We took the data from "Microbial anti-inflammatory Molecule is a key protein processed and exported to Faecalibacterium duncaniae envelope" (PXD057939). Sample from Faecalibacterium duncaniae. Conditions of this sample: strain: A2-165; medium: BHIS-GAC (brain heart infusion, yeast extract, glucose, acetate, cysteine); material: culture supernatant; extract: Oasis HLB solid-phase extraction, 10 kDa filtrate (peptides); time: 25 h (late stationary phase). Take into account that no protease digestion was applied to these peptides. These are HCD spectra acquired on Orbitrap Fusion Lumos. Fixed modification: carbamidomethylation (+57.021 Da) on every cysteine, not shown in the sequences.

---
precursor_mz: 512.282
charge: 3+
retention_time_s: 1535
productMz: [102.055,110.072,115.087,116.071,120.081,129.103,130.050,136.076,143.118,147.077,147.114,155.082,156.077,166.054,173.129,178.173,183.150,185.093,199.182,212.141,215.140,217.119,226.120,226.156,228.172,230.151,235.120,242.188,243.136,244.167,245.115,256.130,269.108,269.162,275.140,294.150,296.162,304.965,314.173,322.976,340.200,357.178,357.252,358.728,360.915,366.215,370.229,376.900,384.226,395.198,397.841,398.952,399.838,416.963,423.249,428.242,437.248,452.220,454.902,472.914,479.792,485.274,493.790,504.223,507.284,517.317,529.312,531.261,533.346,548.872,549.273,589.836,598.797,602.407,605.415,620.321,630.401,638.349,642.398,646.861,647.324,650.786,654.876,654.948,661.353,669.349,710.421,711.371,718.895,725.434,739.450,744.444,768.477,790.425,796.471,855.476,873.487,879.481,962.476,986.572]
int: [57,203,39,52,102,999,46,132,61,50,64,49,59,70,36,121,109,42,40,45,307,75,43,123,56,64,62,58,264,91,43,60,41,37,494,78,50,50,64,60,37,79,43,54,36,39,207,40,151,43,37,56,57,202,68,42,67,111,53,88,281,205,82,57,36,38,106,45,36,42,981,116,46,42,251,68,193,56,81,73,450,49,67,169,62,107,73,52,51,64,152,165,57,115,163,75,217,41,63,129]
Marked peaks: 102.055 is immonium E, 136.076 is immonium Y, 166.054 is y1, 215.140 is a2, 230.151 is y2-CH4SO, 243.136 is b2, 256.130 is int PGT, 275.140 is y5++, 294.150 is y2, 340.200 is int NPK, 357.178 is b3, 384.226 is int PGTK, 395.198 is y3, 428.242 is b7-H2O++, 437.248 is b7++, 452.220 is y4, 485.274 is b8-NH3++, 493.790 is b8++, 517.317 is int PKKY, 531.261 is y5-H2O, 533.346 is int KKYI, 549.273 is y5, 589.836 is y10++, 630.401 is int PKKYI, 638.349 is y11-NH3++, 646.861 is y11++, 710.421 is b6, 855.476 is b7-H2O, 873.487 is b7, 986.572 is b8
What it could be:
1. LENPKKYIPGTKM[+15.9949] (confidence 0.99)
PTMs: oxidation on M13
Elemental formula: C69H115N17O20S
Bond coverage: 9 of 12
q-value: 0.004